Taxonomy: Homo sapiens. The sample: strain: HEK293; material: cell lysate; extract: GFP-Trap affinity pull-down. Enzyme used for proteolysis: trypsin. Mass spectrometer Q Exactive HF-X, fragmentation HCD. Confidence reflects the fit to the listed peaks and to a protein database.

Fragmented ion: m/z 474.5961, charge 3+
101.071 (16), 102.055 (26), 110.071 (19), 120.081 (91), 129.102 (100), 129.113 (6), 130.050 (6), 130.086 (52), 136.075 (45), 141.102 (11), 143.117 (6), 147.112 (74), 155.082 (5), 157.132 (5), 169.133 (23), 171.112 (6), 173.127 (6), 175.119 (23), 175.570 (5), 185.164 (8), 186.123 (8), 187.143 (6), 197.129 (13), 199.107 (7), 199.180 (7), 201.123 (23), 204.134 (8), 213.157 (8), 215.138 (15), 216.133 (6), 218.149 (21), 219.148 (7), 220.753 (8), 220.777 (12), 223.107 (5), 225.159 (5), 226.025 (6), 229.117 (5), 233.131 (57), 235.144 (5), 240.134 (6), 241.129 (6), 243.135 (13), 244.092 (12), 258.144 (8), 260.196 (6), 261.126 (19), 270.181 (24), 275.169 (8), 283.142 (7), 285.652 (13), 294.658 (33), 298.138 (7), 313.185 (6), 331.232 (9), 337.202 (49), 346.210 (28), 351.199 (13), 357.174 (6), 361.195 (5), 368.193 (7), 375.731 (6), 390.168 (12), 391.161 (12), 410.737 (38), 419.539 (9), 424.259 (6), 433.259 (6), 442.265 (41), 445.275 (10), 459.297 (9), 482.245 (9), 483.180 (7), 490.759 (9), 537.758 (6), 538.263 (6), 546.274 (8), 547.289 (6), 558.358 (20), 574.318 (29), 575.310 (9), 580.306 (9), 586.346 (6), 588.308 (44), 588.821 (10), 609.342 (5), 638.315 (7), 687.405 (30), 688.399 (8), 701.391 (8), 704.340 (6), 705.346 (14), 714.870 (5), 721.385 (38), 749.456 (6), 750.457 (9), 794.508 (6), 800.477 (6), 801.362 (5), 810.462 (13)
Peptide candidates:
1) TRSKDIFDQLAK	99%
Mods: none | Theoretical neutral mass: 1420.7674 Da | Precursor error: -0.7 ppm | Intensity explained: 44% | Source protein: DNA replication licensing factor MCM3 (MCM3, P25205) | Taxon: Homo sapiens
Peak identities: 147.112 = y1+ | 218.149 = y2+ | 331.232 = y3+ | 574.318 = y5+ | 721.385 = y6+ | 361.195 = y6++ | 588.308 = b5+ | 294.658 = b5++ | 701.391 = b6+ | 351.199 = b6++ | 482.245 = b8++ | 546.274 = b9++ | 129.102 = y1-H2O+ | 130.086 = y1-NH3+ | 201.123 = y2-NH3+ | 442.265 = y4-NH3+ | 241.129 = b2-NH3+ | 285.652 = b5-H2O++ | 537.758 = b9-NH3++ | 313.185 = QLA internal | 357.174 = DQL internal | 391.161 = FDQ internal | 101.071 = immonium Q | 120.081 = immonium F | 129.113 = immonium R | 538.263 = b9-NH3++ isotope
Looks chimeric with: M[+15.9949]LELVAQK, 2+, precursor 474.26. Ions: 261.126 = b2+ | 275.169 = y2+ | 346.210 = y3+ | 390.168 = b3+ | 445.275 = y4+ | 558.358 = y5+ | 687.405 = y6+